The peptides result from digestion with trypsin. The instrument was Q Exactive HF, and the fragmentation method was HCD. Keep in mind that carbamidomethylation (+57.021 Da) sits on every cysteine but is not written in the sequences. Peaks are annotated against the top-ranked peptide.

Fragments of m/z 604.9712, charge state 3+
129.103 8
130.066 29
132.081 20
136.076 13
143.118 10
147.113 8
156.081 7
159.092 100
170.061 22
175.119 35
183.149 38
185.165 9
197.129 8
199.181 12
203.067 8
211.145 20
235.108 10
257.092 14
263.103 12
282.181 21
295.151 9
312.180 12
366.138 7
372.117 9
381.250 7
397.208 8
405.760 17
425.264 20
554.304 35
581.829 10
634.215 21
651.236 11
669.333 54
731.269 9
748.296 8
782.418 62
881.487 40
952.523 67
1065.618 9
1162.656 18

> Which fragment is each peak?
159.092 = Imm-W | 175.119 = y1 | 183.149 = int(PI-28) | 203.067 = int(SD) | 211.145 = int(PI) | 235.108 = int(DF-28) | 263.103 = int(DF) | 282.181 = int(PIA) | 295.151 = y2-17 | 312.180 = y2 | 381.250 = int(PIAV) | 397.208 = int(DPIA) | 425.264 = y3 | 554.304 = y4 | 581.829 = y10^2 | 651.236 = b5 | 669.333 = y5 | 748.296 = b6 | 782.418 = y6 | 881.487 = y7 | 952.523 = y8 | 1065.618 = y9 | 1162.656 = y10

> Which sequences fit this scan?
WSDFDPIAVIDEIHR - near certain, 99%